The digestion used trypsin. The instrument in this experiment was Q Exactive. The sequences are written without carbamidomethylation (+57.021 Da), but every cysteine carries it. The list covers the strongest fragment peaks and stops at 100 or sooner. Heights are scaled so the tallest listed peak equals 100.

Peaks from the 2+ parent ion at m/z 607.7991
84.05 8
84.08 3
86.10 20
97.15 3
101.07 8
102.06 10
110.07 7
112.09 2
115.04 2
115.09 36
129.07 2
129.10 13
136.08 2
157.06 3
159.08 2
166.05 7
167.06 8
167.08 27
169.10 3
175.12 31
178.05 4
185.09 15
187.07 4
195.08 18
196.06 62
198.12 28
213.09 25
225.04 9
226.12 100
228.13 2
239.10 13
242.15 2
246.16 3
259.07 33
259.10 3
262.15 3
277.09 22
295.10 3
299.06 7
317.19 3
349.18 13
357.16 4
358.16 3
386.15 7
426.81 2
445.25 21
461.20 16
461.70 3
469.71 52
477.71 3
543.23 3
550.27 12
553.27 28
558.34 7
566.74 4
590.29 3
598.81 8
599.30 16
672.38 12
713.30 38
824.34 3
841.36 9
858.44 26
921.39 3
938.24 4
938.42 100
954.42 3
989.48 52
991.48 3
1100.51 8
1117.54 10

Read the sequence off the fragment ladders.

Precursor: m/z 607.7991; charge: 2+; neutral mass: 1213.584 Da.

y series from the C-terminal end, starting value H2O + H+ (19.018):
y1 175.12: +156.10 = R
y2 246.16: +71.04 = A
y3 317.19: +71.03 = A
y? 445.25: +128.06 = a gap that may be Q, or A + G (this step gives no order)
y? 558.34: +113.09 = L/I
y? 672.38: +114.04 = N
y? 858.44: +186.06 = a gap that may be W, or A + D, or E + G (this step gives no order)
y? 989.48: +131.04 = M
y? 1117.54: +128.06 = Q
Final y -> MH+: 97.05 = P

We read the b series from the N-terminus, starting from a proton (1.007):
b2 226.12: +225.11 = a gap that may be P + Q (this step gives no order)
b3 357.16: +131.04 = M
b? 543.23: +186.07 = a gap that may be W, or A + D, or E + G (this step gives no order)

Combined: PQM(186.07 Da)NL(128.06 Da)AAR. These steps give only the mass of each gap. L stands for leucine or isoleucine, which have the same mass.

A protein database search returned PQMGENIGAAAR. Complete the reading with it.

GE weighs 186.064, for the gap of 186.07.
GA weighs 128.059, for the gap of 128.06.
Total: 1213.587 Da calculated, 1213.584 Da from the precursor.

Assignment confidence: confident
Annotation: 175.12 [y1]; 246.16 [y2]; 317.19 [y3]; 445.25 [y5]; 558.34 [y6]; 672.38 [y7]; 858.44 [y9]; 989.48 [y10]; 1117.54 [y11]; 226.12 [b2]; 357.16 [b3]; 543.23 [b5]; 1100.51 [y11-NH3]; 550.27 [y11-H2O++]; 198.12 [a2]; 242.15 [int. IGA]; 84.05 [imm. E-H2O]; 86.10 [imm. L/I]; 101.07 [imm. Q]; 102.06 [imm. E]; 112.09 [imm. R-NH3]